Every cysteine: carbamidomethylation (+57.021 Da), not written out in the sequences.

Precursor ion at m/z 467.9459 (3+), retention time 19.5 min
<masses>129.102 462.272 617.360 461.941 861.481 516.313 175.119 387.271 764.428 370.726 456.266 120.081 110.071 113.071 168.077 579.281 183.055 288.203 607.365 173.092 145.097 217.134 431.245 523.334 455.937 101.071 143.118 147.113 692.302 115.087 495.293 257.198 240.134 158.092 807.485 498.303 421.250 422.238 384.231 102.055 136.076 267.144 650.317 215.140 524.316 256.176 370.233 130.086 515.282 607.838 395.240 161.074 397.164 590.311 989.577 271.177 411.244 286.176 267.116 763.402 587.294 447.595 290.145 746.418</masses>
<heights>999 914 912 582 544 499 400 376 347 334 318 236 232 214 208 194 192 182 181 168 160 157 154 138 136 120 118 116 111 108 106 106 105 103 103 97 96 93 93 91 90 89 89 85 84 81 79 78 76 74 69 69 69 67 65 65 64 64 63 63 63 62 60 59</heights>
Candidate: QGVKKPFTEVIR
Assignment confidence: 99%
Modified residues: none
Chemical formula: C64H108N18O17
Precursor mass error: +1.3 ppm
Intensity explained: 56%
Backbone bonds with an ion: 8 of 11
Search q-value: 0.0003
Neutral mass: 1400.816 Da
Order not fixed by the main ion series: Q1-K4
Assignments:
101.071  a1
102.055  imm E
120.081  imm F
158.092  a2
168.077  b2-18
175.119  y1
257.198  internal KK
267.144  b3-18
271.177  b5(2+)
288.203  y2
384.231  b7-18(2+)
387.271  y3
395.240  b4-18
422.238  y7-18(2+)
431.245  y7(2+)
461.941  prec-18(3+)
462.272  prec-17(3+)
495.293  y8(2+)
498.303  y4-18
516.313  y4
523.334  b5-18
524.316  b5-17
617.360  y5
746.418  y6-18
764.428  y6
861.481  y7
989.577  y8

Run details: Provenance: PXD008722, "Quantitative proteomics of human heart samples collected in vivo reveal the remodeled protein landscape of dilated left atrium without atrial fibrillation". Derived from Homo sapiens. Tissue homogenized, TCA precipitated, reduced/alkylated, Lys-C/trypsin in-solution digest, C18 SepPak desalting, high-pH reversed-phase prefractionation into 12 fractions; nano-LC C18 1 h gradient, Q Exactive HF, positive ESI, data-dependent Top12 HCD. The digesting enzyme was trypsin. Fragmented using HCD.